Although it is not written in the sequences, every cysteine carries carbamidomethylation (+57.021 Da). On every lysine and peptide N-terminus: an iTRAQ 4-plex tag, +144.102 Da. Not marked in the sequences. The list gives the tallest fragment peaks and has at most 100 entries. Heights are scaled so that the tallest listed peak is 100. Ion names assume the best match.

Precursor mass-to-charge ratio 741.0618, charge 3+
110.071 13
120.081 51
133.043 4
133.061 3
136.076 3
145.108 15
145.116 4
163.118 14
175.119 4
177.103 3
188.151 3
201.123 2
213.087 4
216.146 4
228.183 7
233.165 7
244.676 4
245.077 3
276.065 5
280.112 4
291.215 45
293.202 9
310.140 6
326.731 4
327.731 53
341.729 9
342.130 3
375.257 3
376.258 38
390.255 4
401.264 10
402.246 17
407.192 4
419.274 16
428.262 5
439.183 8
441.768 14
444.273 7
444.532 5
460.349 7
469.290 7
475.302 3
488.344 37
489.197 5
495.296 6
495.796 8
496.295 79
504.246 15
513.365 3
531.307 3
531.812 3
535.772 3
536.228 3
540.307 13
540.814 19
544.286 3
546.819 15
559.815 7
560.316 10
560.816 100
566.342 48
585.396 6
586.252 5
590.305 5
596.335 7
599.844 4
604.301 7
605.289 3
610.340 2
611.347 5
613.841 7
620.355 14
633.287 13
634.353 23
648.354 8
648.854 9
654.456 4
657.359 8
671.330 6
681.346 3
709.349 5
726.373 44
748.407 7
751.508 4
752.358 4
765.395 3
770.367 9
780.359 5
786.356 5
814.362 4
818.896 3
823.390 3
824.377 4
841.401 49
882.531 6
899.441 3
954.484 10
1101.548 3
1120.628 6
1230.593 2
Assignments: 120.08: immonium F, 133.04: immonium C(cam), 188.15: a1, 213.09: internal-PD, 216.15: b1, 244.68: b2^2+, 245.08: internal-DE, 276.07: internal-DC, 291.22: y1, 293.20: b3^2+, 310.14: internal-PPD, 341.73: b4^2+, 342.13: internal-PDE, 390.26: b5^2+, 401.26: y2-18, 402.25: y2-17, 407.19: internal-PPPD, 419.27: y2, 439.18: internal-PPDE, 460.35: a2, 488.34: b2, 489.20: internal-PDEF, 496.30: b7^2+, 504.25: internal-PPPPD, 560.82: b8^2+, 566.34: y3, 585.40: b3, 586.25: internal-PPDEF, 633.29: internal-PPPPDE, 634.35: b9^2+, 709.35: y4-17, 726.37: y4, 748.41: b11^2+, 770.37: y11^2+, 818.90: y12^2+, 823.39: y5-18, 824.38: y5-17, 841.40: y5, 954.48: y6, 1101.55: y7, 1120.63: b8, 1230.59: y8
Peptide: AKPPPPDEFLDCFQK
Match probability: 99%
Chemical formula: C94[13C]9H157N22[15N]3O27S
Calculated mass: 2220.1614 Da
Cleavages seen: 13 of 14
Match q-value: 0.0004
Protein: Epidermal growth factor receptor kinase substrate 8 (EPS8, Q12929)
Species: Homo sapiens
Neutral mass: 2220.164 Da

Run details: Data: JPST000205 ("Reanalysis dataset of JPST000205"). Sampled organism(s): Homo sapiens. Digestion protease: trypsin. Spectra were acquired on LTQ Orbitrap Velos.